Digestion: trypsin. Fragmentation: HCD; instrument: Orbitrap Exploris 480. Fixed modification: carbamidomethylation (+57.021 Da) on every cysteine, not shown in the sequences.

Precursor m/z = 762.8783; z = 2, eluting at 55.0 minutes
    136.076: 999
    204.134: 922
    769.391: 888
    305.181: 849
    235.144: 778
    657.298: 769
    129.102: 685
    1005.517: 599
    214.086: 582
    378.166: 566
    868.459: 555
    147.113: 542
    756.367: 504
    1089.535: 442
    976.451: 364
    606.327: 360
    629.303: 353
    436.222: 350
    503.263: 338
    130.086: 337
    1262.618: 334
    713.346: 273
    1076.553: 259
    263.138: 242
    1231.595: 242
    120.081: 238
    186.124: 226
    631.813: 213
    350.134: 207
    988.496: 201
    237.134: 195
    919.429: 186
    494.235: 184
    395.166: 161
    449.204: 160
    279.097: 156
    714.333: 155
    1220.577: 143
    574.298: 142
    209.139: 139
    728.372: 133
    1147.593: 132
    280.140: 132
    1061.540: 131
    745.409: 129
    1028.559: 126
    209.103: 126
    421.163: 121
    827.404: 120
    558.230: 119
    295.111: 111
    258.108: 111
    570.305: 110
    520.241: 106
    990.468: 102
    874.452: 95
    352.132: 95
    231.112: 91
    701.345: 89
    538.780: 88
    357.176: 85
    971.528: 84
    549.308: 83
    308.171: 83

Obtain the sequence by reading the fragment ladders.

The neutral mass is 1523.742 Da for the 2+ precursor at m/z 762.8783.

y series, read from the C-terminus, beginning at water plus a proton (19.018):
y1 147.113: +128.095 = K
y2 204.134: +57.021 = G
y3 305.181: +101.047 = T
y4 436.222: +131.041 = M
y5 549.308: +113.086 = L/I
y6 606.327: +57.019 = G
y7 769.391: +163.064 = Y
y8 868.459: +99.068 = V
y9 1005.517: +137.058 = H
y10 1076.553: +71.036 = A
y11 1147.593: +71.040 = A
y12 1262.618: +115.025 = D
Whole peptide (MH+) minus the last y ion: 262.13 = a gap that may be V + Y (this step gives no order)

b series | from N-terminus | start H+ (1.007):
b2 263.138: +262.131 = a gap that may be V + Y (this step gives no order)
b3 378.166: +115.028 = D
b4 449.204: +71.038 = A
b5 520.241: +71.037 = A
b6 657.298: +137.057 = H
b7 756.367: +99.069 = V
b8 919.429: +163.062 = Y
b9 976.451: +57.022 = G
b10 1089.535: +113.084 = L/I
b11 1220.577: +131.042 = M
From the final b ion to the full peptide (MH+, water subtracted): 286.16 = a gap of unknown composition

Putting the steps together: {262.131}DAAHVYGLMTGK. This is not a full sequence. L is written for L/I.

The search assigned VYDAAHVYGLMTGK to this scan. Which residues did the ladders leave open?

VY weighs 262.132, for the gap of 262.131.
Total: 1523.744 Da calculated, 1523.742 Da from the precursor.

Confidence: firm
Interpreted peaks: y1+ = 147.11; y2+ = 204.13; y3+ = 305.18; y4+ = 436.22; y5+ = 549.31; y6+ = 606.33; y7+ = 769.39; y8+ = 868.46; y9+ = 1005.52; y9++ = 503.26; y10+ = 1076.55; y10++ = 538.78; y11+ = 1147.59; y11++ = 574.30; y12+ = 1262.62; y12++ = 631.81; y13++ = 713.35; b2+ = 263.14; b3+ = 378.17; b4+ = 449.20; b5+ = 520.24; b6+ = 657.30; b7+ = 756.37; b8+ = 919.43; b9+ = 976.45; b10+ = 1089.54; b11+ = 1220.58; y1-H2O+ = 129.10; y1-NH3+ = 130.09; y2-H2O+ = 186.12; y9-NH3+ = 988.50; a2+ = 235.14; a6+ = 629.30; a7+ = 728.37; a10+ = 1061.54; internal-AH = 209.10; internal-HV-CO = 209.14; internal-HV = 237.13; internal-DAA = 258.11; internal-YD = 279.10; internal-AAH = 280.14; internal-AHV = 308.17; internal-YDA = 350.13; internal-DAAH = 395.17; Imm-Y = 136.08